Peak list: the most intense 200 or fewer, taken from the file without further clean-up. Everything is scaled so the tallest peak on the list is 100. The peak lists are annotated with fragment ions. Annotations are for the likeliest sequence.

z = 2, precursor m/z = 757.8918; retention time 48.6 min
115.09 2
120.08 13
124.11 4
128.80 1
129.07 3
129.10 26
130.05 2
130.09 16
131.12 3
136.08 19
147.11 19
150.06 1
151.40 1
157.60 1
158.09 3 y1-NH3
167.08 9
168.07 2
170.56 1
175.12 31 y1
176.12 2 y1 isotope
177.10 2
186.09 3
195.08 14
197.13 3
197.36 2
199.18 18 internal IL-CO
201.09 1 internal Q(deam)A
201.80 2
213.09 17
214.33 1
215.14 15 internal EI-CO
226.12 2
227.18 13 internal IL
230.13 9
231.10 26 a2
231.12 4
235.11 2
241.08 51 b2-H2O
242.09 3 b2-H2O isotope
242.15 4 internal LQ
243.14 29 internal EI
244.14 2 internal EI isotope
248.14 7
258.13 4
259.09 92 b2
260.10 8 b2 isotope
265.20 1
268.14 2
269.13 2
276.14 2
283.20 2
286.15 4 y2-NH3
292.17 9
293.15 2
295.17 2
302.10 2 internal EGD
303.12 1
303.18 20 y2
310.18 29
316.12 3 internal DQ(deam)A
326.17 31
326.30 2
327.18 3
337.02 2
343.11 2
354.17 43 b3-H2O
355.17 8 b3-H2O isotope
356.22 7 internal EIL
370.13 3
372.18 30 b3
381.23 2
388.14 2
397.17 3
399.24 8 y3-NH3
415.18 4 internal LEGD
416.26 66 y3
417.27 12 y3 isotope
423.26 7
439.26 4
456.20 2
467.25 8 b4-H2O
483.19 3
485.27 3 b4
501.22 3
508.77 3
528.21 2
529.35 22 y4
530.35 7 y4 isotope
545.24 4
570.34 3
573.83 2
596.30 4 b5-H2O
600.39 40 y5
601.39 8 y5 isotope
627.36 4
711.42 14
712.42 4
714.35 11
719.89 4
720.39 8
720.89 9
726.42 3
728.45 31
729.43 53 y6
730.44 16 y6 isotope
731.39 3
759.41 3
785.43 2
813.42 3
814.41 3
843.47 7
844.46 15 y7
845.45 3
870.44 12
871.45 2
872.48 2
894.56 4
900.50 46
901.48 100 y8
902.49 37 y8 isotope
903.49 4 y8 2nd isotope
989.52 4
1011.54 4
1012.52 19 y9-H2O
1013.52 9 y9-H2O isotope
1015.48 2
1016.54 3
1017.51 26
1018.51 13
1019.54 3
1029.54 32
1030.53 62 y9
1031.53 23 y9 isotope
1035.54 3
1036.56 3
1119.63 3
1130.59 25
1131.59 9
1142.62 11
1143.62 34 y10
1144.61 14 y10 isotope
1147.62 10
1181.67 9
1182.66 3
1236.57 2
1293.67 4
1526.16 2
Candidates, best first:
1. EEILEGDQ(deam)AILQR | 0.99
PTMs: deamidation on Q8 | Formula: C64H107N17O25 | Precursor mass error: +4.4 ppm | Source protein: Arf-GAP with SH3 domain, ANK repeat and PH domain-containing protein 3 (ASAP3, Q8TDY4) | Position in protein: 42-54 | Observed mass: 1513.769 Da

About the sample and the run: Species: Homo sapiens. Enzyme: trypsin. Note that fragmentation was by HCD.